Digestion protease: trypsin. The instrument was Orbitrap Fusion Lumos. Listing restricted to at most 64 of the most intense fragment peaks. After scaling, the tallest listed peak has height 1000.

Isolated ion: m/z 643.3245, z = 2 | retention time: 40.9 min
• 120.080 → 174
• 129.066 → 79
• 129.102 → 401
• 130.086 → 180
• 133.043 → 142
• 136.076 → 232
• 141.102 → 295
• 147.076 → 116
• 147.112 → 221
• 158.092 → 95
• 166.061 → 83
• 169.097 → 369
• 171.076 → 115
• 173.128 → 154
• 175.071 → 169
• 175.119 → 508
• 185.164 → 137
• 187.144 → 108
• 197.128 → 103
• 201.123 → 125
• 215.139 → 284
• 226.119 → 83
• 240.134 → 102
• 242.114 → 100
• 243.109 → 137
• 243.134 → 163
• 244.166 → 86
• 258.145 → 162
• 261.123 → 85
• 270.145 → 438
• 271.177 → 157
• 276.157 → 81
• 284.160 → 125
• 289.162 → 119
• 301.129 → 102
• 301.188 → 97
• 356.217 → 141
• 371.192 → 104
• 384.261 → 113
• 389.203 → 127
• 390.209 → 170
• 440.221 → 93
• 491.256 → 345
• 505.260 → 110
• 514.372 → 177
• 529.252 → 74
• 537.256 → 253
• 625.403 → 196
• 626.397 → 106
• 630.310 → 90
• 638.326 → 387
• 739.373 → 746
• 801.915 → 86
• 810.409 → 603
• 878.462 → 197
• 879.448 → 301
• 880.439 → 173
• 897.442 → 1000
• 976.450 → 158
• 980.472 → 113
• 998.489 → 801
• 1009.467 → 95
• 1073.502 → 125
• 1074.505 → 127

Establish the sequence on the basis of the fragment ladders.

The neutral mass calculated from the precursor m/z 643.3245 and charge 2+ is 1284.634 Da.

Take water plus a proton (19.018) as the start and read the y series from the C-terminus:
y1 175.119: +156.101 = R
y? 289.162: +114.043 = maybe N, or G + G
y? 390.209: +101.047 = T
y? 491.256: +101.047 = T
y? 638.326: +147.070 = F
y? 739.373: +101.047 = T
y? 810.409: +71.036 = A
y? 897.442: +87.033 = S
y? 998.489: +101.047 = T
Beyond the last y ion, up to the whole peptide (MH+): 287.15 = a gap that may be M + R (this step gives no order)

b series, read from the N-terminus, beginning at a proton (1.007):
b2 175.071: +174.064 = maybe S + S
b4 389.203: +214.132 = a gap that may be L/I + T (this step gives no order)

The complement of y 998.489 lies 113.09 from b 175.071: L/I

Reading, N- to C-terminus: [174.064]LTSATFTT[114.043]R (unresolved stretches are given as masses). L stands for leucine or isoleucine, which have the same mass.

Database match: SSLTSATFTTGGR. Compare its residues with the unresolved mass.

174.064 Da is SS, whose residues add up to 174.064.
114.043 Da is GG, whose residues add up to 114.043.
Whole peptide: calculated 1284.631 Da, measured 1284.634.

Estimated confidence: very strong
Peak identities: y1 at 175.12, y3 at 289.16, y4 at 390.21, y5 at 491.26, y6 at 638.33, y7 at 739.37, y8 at 810.41, y9 at 897.44, y10 at 998.49, b2 at 175.07, b4 at 389.20, y1-NH3 at 158.09, y9-H2O^2 at 440.22, y10-H2O at 980.47, b3-H2O at 270.15, b4-H2O at 371.19, b7-H2O at 630.31, a2 at 147.08, int(SL-CO) at 173.13, int(LT-CO) at 187.14, int(LT-H2O) at 197.13, int(SL) at 201.12, int(LT) at 215.14, imm. F at 120.08